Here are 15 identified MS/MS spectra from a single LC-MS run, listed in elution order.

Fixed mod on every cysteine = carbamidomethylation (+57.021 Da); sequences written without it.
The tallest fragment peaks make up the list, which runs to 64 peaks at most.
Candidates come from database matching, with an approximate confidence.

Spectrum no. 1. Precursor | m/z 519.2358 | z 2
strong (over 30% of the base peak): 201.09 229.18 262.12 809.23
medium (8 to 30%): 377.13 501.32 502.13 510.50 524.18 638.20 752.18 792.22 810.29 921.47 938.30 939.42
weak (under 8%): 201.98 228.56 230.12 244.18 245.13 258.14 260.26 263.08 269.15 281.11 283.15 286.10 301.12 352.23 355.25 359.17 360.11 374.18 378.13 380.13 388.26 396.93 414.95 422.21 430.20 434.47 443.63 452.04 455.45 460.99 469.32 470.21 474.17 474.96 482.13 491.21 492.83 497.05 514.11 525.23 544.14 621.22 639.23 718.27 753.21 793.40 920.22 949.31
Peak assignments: 262.12 [y2 +SR], 377.13 [y3 +D], 524.18 [y4 +F], 638.20 [y5 +N], 752.18 [y6 +N], 809.23 [y7 +G], 938.30 [y8 +E], 229.18 [b2 +VE], 286.10 [b3 +G], 244.18 [y2-H2O], 245.13 [y2-NH3], 359.17 [y3-H2O], 621.22 [y5-NH3], 792.22 [y7-NH3], 497.05 [b5-NH3], 201.09 [a2], 258.14 [a3], 510.50 [parent-H2O++], 378.13 [y3 iso1], 525.23 [y4 iso1], 639.23 [y5 iso1], 753.21 [y6 iso1], 793.40 [y7-NH3 iso1], 810.29 [y7 iso1], 939.42 [y8 iso1]
Candidates, best first:
#1 VEGNNFDSR: 0.99
Error: -0.3 ppm; Protein: Protein translocase subunit SecA (secA, P28366); Observed mass: 1036.457 Da

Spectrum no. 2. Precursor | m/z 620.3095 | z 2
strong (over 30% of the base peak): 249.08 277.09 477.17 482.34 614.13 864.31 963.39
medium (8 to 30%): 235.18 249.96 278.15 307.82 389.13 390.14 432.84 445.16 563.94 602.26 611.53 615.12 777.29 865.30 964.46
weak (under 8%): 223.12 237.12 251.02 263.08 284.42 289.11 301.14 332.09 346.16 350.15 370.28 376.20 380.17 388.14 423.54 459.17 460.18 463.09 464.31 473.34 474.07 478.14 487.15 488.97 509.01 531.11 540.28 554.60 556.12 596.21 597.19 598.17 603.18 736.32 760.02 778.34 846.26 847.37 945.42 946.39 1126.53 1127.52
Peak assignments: 289.11 [y2 +NR], 390.14 [y3 +T], 477.17 [y4 +S], 614.13 [y5 +H], 307.82 [y5++], 777.29 [y6 +Y], 389.13 [y6++], 864.31 [y7 +S], 432.84 [y7++], 963.39 [y8 +V], 482.34 [y8++], 1126.53 [y9 +Y], 563.94 [y9++], 277.09 [b2 +LY], 376.20 [b3 +V], 463.09 [b4 +S], 459.17 [y4-H2O], 596.21 [y5-H2O], 597.19 [y5-NH3], 846.26 [y7-H2O], 945.42 [y8-H2O], 946.39 [y8-NH3], 445.16 [b4-H2O], 249.08 [a2], 611.53 [parent-H2O++], 478.14 [y4 iso1], 615.12 [y5 iso1], 778.34 [y6 iso1], 865.30 [y7 iso1], 964.46 [y8 iso1], 1127.52 [y9 iso1]
Candidates, best first:
#1 LYVSYHSTNR: 0.99
Error: +0.0 ppm; Protein: Uncharacterized protein YjcM (yjcM, O31635); Observed mass: 1238.604 Da

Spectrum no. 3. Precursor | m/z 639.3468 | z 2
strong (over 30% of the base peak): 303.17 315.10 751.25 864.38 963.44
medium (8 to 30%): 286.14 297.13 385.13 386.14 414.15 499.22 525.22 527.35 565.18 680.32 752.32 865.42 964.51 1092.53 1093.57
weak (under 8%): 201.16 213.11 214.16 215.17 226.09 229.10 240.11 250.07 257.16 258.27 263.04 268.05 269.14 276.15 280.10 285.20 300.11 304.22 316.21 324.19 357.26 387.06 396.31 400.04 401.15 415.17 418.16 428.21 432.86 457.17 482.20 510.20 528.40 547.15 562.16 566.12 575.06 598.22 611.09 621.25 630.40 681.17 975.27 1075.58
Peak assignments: 303.17 [y2 +KR], 418.16 [y3 +D], 565.18 [y4 +F], 680.32 [y5 +D], 751.25 [y6 +A], 864.38 [y7 +I], 963.44 [y8 +V], 482.20 [y8++], 1092.53 [y9 +E], 315.10 [b3 +GKE], 414.15 [b4 +V], 527.35 [b5 +I], 598.22 [b6 +A], 285.20 [y2-H2O], 286.14 [y2-NH3], 401.15 [y3-NH3], 297.13 [b3-H2O], 510.20 [b5-NH3], 386.14 [a4], 499.22 [a5], 630.40 [parent-H2O++], 415.17 [b4 iso1], 528.40 [b5 iso1], 566.12 [y4 iso1], 681.17 [y5 iso1], 752.32 [y6 iso1], 865.42 [y7 iso1], 964.51 [y8 iso1], 1093.57 [y9 iso1]
Candidates, best first:
#1 GKEVIADFDKR: 0.99
Error: +1.2 ppm; Protein: Probable siderophore-binding lipoprotein YfiY (yfiY, O31567); Observed mass: 1276.679 Da

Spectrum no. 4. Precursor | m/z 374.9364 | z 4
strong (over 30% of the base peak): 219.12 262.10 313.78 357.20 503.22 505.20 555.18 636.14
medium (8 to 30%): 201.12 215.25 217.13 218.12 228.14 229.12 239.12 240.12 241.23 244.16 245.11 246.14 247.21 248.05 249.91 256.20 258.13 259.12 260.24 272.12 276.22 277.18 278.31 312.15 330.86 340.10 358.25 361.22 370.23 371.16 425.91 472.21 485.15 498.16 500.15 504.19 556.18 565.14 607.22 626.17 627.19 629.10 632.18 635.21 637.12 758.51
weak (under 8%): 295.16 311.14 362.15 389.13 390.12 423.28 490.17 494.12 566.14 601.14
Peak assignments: 312.15 [y2 +HR], 498.16 [y3 +W], 555.18 [y4 +G], 626.17 [y5 +A], 313.78 [y5++], 370.23 [y6++ +L], 371.16 [b3 +VRD], 295.16 [y2-NH3], 490.17 [y8-H2O++], 228.14 [a2], 601.14 [a5], 472.21 [a4 or b8++], 500.15 [b4 or b9++], 556.18 [y4 iso1], 627.19 [y5 iso1]
Candidates, best first:
#1 VRDEEELAGWHR: 0.99
Error: -0.2 ppm; Protein: Putative ring-cleaving dioxygenase MhqA (mhqA, O34689); Observed mass: 1495.716 Da

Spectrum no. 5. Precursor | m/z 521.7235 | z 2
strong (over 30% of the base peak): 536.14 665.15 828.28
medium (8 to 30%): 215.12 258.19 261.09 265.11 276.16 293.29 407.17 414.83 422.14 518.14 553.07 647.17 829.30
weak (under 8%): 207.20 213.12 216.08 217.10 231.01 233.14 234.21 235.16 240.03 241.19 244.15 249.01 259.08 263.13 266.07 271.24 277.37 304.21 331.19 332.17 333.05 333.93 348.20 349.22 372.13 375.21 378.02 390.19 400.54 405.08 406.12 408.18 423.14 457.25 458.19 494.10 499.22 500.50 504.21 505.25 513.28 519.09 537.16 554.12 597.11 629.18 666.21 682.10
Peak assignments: 276.16 [y2 +EK], 407.17 [y3 +M], 536.14 [y4 +E], 665.15 [y5 +E], 828.28 [y6 +Y], 414.83 [y6++], 215.12 [b2 +DV], 378.02 [b3 +Y], 258.19 [y2-H2O], 518.14 [y4-H2O], 647.17 [y5-H2O], 408.18 [y3 iso1], 537.16 [y4 iso1], 666.21 [y5 iso1], 829.30 [y6 iso1]
Candidates, best first:
#1 DVYEEMEK: 0.99
Error: -0.0 ppm; Protein: Putative disulfide oxidoreductase YuzD (yuzD, O32118); Observed mass: 1041.432 Da

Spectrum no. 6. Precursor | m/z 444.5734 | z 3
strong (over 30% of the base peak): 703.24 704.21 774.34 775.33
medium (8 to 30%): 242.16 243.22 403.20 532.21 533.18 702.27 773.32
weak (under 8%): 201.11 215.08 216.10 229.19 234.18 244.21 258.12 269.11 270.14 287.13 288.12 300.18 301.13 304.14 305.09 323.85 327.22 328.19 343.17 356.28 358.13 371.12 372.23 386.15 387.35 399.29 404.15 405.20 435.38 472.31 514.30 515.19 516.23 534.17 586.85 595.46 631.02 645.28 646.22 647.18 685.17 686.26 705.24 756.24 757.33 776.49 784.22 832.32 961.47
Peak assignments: 234.18 [y2 +SK], 595.46 [y10++], 631.02 [y11++ +A], 371.12 [b4]
Candidates, best first:
#1 AADLEKEDLLSK: 0.90
Error: +0.3 ppm; Protein: ATP-dependent Clp protease ATP-binding subunit ClpX (clpX, P50866); Observed mass: 1330.698 Da

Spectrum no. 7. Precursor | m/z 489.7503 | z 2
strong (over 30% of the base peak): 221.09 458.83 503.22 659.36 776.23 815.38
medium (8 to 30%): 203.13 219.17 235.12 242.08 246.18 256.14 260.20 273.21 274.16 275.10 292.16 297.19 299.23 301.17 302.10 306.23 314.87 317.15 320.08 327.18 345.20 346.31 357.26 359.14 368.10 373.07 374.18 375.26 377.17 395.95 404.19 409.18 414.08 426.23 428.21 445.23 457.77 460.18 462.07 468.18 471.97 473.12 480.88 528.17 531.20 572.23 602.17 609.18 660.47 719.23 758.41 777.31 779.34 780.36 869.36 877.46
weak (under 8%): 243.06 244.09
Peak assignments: 246.18 [y2 +VK], 409.18 [y3 +Y], 572.23 [y4 +Y], 719.23 [y5 +F], 776.23 [y6 +G], 877.46 [y7 +T], 203.13 [b2 +TT], 260.20 [b3 +G], 242.08 [b3-H2O], 480.88 [parent-H2O++], 777.31 [y6 iso1]
Candidates, best first:
#1 TTGFYYVK: 0.90
Error: +0.2 ppm; Protein: Uncharacterized beta-barrel protein YwiB (ywiB, O07624); Observed mass: 977.486 Da

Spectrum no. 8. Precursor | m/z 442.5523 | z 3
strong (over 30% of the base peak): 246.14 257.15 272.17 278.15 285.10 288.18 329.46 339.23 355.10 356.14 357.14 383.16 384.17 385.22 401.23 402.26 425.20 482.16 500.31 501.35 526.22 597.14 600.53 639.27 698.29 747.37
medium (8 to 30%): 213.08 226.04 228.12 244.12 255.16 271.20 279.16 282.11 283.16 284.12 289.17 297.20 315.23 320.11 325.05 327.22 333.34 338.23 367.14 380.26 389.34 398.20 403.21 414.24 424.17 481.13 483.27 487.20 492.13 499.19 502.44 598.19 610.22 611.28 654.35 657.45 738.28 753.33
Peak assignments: 278.15 [y2 +MK], 425.20 [y3 +F], 213.08 [y3++], 482.16 [y4 +G], 597.14 [y5 +D], 698.29 [y6 +T], 272.17 [b3 +ALS], 499.19 [b5 +LN], 244.12 [a3], 483.27 [y4 iso1], 598.19 [y5 iso1]
Candidates, best first:
#1 ALSLNETDGFMK: 0.99
Error: +1.3 ppm; Protein: Dihydrolipoyl dehydrogenase (pdhD, P21880); Observed mass: 1324.635 Da

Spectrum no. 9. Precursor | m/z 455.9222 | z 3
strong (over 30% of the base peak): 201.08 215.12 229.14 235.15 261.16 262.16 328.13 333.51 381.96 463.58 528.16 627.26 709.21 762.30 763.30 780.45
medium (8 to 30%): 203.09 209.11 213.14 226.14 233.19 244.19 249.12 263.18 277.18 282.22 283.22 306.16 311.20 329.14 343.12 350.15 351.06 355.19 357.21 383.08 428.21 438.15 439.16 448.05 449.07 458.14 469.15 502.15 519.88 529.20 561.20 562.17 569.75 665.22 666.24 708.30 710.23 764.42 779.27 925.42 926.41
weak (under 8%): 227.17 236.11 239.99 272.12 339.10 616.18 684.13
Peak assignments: 261.16 [y2 +NK], 528.16 [y5 +APV], 665.22 [y6 +H], 333.51 [y6++], 762.30 [y7 +P], 381.96 [y7++], 925.42 [y8 +Y], 463.58 [y8++], 519.88 [y9++ +I], 569.75 [y10++ +V], 627.26 [y11++ +D], 229.14 [b2 +ID], 328.13 [b3 +V], 343.12 [y3-NH3], 201.08 [a2], 529.20 [y5 iso1], 666.24 [y6 iso1]
Candidates, best first:
#1 IDVIYPHAPVNK: 0.99
Error: -0.3 ppm; Protein: Uncharacterized protein YdcI (ydcI, O31489); Observed mass: 1364.745 Da

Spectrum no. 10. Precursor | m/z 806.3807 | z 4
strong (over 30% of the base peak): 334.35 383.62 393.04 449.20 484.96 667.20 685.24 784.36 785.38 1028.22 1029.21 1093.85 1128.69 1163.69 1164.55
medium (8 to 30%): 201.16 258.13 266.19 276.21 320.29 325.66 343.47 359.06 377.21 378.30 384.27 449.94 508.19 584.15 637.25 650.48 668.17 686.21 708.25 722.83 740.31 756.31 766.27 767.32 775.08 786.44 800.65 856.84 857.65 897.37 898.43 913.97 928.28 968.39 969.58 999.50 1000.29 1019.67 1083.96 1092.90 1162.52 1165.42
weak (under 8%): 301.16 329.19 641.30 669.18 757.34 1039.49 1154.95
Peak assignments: 276.21 [y2 +EK], 377.21 [y3 +T], 508.19 [y4 +M], 637.25 [y5 +E], 708.25 [y6 +A], 928.28 [y8 +GY], 1162.52 [y10 +SF], 650.48 [y11++ +H], 856.84 [y14++ +LYH], 999.50 [y17++ +GDI], 1028.22 [y18++ +G], 1092.90 [y19++ +E], 1163.69 [y21++ +AA], 266.19 [b2 +HQ], 584.15 [b5 +FNG], 685.24 [b6 +T], 784.36 [b7 +V], 393.04 [b7++], 897.37 [b8 +L], 449.20 [b8++], 968.39 [b9 +A], 484.96 [b9++], 1039.49 [b10 +A], 258.13 [y2-H2O], 359.06 [y3-H2O], 766.27 [b7-H2O], 756.31 [b15++ or a7], 686.21 [b6 iso1], 785.38 [b7 iso1]
Candidates, best first:
#1 HQFNGTVLAAEGGDILYHHSFGYAEMTEK: 0.99
Error: +1.9 ppm; Protein: Penicillin-binding protein 4* (pbpE, P32959); Observed mass: 3221.494 Da

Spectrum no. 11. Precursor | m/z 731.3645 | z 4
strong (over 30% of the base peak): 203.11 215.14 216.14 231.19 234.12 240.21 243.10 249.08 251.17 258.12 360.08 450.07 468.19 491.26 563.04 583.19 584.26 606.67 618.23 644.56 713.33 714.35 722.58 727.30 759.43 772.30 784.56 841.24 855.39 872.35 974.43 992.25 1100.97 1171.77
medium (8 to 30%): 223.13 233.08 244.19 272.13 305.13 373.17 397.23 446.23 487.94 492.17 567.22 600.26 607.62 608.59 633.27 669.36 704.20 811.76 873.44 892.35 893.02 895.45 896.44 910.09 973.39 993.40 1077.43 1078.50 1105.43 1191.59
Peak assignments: 234.12 [y2 +SK], 305.13 [y3 +A], 491.26 [y4 +W], 784.56 [y13++], 841.24 [y14++ +L], 644.56 [y16+++ +LH], 855.39 [y21+++], 231.19 [b2 +TE], 360.08 [b3 +E], 992.25 [b8], 1105.43 [b9 +L], 811.76 [b20+++], 203.11 [a2], 1077.43 [a9 or b18-NH3++], 492.17 [y4 iso1]
Candidates, best first:
#1 TEEFQKNDLHLLESDRTLFDWASK: 0.90
Error: +3.2 ppm; Protein: Putative NAD(P)H nitroreductase YfkO (yfkO, O34475); Observed mass: 2921.429 Da

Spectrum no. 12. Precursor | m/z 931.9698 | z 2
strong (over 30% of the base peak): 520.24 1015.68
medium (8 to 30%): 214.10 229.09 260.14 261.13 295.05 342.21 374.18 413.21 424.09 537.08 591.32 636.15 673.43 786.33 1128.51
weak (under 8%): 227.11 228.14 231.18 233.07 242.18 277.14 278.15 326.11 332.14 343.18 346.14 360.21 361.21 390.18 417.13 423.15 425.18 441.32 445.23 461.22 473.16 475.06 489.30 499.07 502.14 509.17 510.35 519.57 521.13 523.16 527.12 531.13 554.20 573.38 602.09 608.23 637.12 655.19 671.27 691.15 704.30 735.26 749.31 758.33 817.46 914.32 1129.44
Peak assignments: 691.15 [y6], 1015.68 [y9 +PNI], 1128.51 [y10 +L], 295.05 [b2 +FM(+15.99)], 424.09 [b3 +E], 537.08 [b4 +L], 636.15 [b5 +V], 735.26 [b6 +V], 473.16 [y4-NH3], 786.33 [y7-H2O], 277.14 [b2-H2O], 509.17 [a4], 608.23 [a5], 425.18 [b3 iso1], 637.12 [b5 iso1], 1129.44 [y10 iso1]
Candidates, best first:
#1 FM(+15.99)ELVVLPNISNEADR: 0.99
Error: +0.3 ppm; Protein: Stage IV sporulation protein A (spoIVA, P35149); Observed mass: 1861.925 Da

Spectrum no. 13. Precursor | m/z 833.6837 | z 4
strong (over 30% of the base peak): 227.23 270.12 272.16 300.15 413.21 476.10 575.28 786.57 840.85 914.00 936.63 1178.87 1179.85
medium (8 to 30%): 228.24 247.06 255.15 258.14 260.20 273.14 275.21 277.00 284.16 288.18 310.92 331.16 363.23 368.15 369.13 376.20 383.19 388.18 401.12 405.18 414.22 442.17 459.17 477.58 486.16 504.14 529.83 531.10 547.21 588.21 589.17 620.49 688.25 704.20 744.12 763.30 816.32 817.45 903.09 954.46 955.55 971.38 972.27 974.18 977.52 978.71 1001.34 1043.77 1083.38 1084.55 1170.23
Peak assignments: 275.21 [y2 +QK], 388.18 [y3 +L], 620.49 [y10++], 977.52 [y17++], 1178.87 [y21++], 840.85 [y22+++ +Y], 227.23 [b2 +IL], 413.21 [b3 +W], 1179.85 [b21++], 258.14 [y2-NH3], 414.22 [b3 iso1]
Candidates, best first:
#1 ILWITSVYPSSMKPGEGVFHETQVQELQK: 0.90
Error: +3.0 ppm; Protein: Putative teichuronic acid biosynthesis glycosyltransferase TuaC (tuaC, O32272); Observed mass: 3330.706 Da

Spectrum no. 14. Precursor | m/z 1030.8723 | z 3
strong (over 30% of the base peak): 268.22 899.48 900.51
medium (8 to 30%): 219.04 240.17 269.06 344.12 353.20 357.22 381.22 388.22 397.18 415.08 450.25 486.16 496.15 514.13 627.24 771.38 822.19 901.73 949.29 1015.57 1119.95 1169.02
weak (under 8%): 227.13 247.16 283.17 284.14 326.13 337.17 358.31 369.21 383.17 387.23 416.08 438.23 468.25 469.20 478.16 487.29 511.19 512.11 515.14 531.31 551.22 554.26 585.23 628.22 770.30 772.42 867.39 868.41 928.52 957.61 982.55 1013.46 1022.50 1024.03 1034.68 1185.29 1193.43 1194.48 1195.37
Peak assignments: 531.31 [y5], 899.48 [y8 +PRD], 450.25 [y8++], 928.52 [y16++], 1034.68 [y18++ +VI], 1119.95 [y20++ +GL], 822.19 [y22+++ +PE], 344.12 [b3 +DMP], 415.08 [b4 +A], 514.13 [b5 +V], 627.24 [b6 +L], 326.13 [b3-H2O], 397.18 [b4-H2O], 496.15 [b5-H2O], 219.04 [a2], 486.16 [a5], 416.08 [b4 iso1], 515.14 [b5 iso1], 900.51 [y8 iso1]
Candidates, best first:
#1 DMPAVLPEGLVIGCIPEREDPRDALISK: 0.90
Error: +2.0 ppm; Protein: Porphobilinogen deaminase (hemC, P16616); Observed mass: 3089.595 Da

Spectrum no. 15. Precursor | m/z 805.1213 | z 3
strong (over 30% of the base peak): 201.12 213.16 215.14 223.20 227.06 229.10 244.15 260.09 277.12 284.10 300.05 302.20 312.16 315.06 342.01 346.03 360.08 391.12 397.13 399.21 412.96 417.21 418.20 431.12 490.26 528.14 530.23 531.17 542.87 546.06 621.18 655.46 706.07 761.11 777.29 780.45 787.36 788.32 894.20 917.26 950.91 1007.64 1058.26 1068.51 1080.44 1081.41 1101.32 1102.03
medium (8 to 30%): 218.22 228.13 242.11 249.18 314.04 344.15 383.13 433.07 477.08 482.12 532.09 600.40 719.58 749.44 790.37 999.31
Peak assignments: 260.09 [y2 +LK], 391.12 [y3 +M], 490.26 [y4 +V], 894.20 [y15++], 950.91 [y16++ +L], 1101.32 [y19++ +STL], 213.16 [b2 +VL], 300.05 [b3 +S], 314.04 [b6++ +TLL], 530.23 [b10++], 777.29 [b14++], 242.11 [y2-H2O], 383.13 [b4-H2O]
Candidates, best first:
#1 VLSTLLDIFGVEKHEELVMLK: 0.99
Error: +3.4 ppm; Protein: Uncharacterized protein YfmG (yfmG, O34722); Observed mass: 2412.342 Da

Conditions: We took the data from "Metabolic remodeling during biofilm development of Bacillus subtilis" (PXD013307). Origin (species): Bacillus subtilis subsp. subtilis NCIB 3610 = ATCC 6051 = DSM 10. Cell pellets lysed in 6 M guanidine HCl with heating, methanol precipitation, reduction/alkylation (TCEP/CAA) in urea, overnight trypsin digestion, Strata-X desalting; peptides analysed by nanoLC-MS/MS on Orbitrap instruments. The sample: strain: NCIB 3610; material: pellicle biofilm cells; time: 28 h. The proteins had been digested by trypsin. Acquired with HCD fragmentation. Low-resolution MS/MS; allow 0.5 m/z on fragment masses.